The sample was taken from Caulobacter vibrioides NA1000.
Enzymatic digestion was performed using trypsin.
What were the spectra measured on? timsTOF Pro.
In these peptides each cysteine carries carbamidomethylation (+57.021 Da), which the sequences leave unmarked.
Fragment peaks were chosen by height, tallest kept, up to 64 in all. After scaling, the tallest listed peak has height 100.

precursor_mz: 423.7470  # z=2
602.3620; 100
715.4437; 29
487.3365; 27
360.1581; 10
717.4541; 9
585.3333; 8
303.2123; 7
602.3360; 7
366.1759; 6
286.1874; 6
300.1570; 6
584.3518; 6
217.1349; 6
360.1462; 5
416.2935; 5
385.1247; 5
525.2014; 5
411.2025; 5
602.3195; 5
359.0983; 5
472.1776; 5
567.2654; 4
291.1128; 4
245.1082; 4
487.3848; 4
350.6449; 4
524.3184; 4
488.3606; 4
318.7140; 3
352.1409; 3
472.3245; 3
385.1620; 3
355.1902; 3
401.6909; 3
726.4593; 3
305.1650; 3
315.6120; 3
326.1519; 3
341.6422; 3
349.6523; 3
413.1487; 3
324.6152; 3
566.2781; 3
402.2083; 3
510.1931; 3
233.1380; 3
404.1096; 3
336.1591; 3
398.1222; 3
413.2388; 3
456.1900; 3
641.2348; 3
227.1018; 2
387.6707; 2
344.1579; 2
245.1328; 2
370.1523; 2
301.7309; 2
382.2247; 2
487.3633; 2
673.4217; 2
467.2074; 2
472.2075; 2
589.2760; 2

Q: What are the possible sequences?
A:
1) MLDALKR	99%

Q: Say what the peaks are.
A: [(303.2123, "y2"), (416.2935, "y3"), (487.3365, "y4"), (602.3620, "y5"), (715.4437, "y6"), (245.1328, "b2"), (360.1581, "b3"), (286.1874, "y2-NH3"), (584.3518, "y5-H2O"), (585.3333, "y5-NH3"), (217.1349, "a2"), (300.1570, "internal LDA"), (413.2388, "internal LDAL")]

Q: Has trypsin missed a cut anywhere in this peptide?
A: Yes, 1: after K6.